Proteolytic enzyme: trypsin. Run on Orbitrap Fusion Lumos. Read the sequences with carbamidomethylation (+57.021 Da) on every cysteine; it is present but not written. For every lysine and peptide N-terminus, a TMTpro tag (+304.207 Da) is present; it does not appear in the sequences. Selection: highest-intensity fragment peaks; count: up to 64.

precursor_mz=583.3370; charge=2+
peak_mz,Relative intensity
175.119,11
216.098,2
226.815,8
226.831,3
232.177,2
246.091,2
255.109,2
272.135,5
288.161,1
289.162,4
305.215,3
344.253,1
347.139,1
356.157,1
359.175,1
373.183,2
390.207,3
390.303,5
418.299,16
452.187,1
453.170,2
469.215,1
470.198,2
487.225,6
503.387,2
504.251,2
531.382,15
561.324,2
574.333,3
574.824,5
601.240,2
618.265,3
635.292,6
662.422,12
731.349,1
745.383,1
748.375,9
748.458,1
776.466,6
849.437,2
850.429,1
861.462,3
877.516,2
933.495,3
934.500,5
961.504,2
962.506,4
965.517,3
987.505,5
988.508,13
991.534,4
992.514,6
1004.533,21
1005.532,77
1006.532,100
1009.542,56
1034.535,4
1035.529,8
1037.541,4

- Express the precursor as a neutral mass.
  Using (m/z − 1.00728) × 2, the mass is 1164.659 Da.

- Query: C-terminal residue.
  R, arginine.

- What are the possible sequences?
  LIMNTNR [99%]

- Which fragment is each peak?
  418.299: b1, 531.382: b2, 662.422: b3, 175.119: y1, 748.375: y6, 776.466: b4, 635.292: y5, 487.225: y4-NH3, 390.303: a1, 574.824: p-NH3++, 272.135: y2-NH3, 289.162: y2, 574.333: p-H2O++, 305.215: intact tag, 390.207: y3, 618.265: y5-NH3, 373.183: y3-NH3, 503.387: a2, 877.516: b5, 504.251: y4, 359.175: internal IMN, 731.349: y6-NH3, 347.139: internal MNT

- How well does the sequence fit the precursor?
  The computed m/z is 583.3378; the error is therefore -1.3 ppm.

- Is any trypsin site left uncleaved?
  No site was missed.